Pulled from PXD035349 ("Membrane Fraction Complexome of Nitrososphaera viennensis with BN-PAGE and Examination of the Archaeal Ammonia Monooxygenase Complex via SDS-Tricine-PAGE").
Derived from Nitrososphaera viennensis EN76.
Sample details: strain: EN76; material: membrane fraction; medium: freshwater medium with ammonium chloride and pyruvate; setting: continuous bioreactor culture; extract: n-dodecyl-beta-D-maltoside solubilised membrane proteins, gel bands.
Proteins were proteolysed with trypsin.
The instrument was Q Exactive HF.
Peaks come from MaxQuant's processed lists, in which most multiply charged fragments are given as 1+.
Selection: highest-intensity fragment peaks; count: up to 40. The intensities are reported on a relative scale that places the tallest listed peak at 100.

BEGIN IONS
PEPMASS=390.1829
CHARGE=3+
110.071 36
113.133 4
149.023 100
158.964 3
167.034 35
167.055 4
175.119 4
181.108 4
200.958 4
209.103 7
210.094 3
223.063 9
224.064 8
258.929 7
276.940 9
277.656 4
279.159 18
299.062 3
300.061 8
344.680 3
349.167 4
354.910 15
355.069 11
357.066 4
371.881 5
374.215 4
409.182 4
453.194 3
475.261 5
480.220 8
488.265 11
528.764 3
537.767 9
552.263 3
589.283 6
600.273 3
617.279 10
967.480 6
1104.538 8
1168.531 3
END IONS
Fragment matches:
175.119	y1
453.194	y3
552.263	y4
209.103	b2
409.182	b4
480.220	b5
617.279	b6
488.265	y4-CH4SO
967.480	y9-CH4SO
181.108	a2
589.283	a6
1168.531	precursor
110.071	immonium H
Call: HAAEAHVM[Oxidation]MR 0.55 or HAAEAHVMM[Oxidation]R 0.40
From protein: AAA family ATPase, CDC48 subfamily protein (cdc48-6, A0A060HU21)